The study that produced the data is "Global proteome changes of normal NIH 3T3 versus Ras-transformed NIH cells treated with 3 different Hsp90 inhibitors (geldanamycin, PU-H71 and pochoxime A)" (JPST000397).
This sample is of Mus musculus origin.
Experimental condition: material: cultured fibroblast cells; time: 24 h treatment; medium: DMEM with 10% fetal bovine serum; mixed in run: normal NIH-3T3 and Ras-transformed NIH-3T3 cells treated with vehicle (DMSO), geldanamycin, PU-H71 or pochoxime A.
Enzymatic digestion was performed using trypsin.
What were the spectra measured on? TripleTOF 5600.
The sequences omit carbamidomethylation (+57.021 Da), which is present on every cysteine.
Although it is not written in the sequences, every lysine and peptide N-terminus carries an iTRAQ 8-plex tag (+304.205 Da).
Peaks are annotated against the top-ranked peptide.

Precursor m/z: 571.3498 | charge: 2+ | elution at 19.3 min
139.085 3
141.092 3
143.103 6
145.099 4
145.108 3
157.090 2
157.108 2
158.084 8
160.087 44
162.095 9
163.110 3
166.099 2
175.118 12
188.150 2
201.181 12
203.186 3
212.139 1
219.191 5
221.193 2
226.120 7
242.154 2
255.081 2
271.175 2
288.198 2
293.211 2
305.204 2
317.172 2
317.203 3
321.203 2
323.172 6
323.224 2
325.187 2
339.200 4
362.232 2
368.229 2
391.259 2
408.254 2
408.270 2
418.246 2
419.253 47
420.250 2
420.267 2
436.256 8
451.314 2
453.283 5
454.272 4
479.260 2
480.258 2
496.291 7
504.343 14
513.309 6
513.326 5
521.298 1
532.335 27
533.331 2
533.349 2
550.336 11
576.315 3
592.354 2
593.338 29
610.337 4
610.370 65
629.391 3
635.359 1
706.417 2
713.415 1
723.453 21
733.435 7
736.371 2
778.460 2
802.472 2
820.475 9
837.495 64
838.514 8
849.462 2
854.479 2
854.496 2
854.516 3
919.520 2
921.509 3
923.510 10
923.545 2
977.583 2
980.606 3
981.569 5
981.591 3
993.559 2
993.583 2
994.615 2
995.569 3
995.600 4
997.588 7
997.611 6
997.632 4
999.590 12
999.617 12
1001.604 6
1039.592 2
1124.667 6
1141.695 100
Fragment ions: 157.108 y1-18, 175.118 y1, 271.175 y2-17, 288.198 y2, 323.172 internal PPQ, 339.200 internal PQL, 362.232 y6^2+, 391.259 a1, 419.253 b1, 436.256 internal IPPQ, 496.291 y4-17, 504.343 a2, 513.309 y4, 532.335 b2, 593.338 y5-17, 610.370 y5, 629.391 b3, 706.417 y6-17, 723.453 y6, 854.496 b5, 1141.695 p
Ranked matches: {"NIPPQLR": "95%"}
Chemical formula: C44[13C]7H88N15[15N]O13
Monoisotopic mass: 1140.6922 Da
Precursor error: -6.3 ppm
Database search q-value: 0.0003
Protein's organism: Mus musculus
Measured neutral mass: 1140.685 Da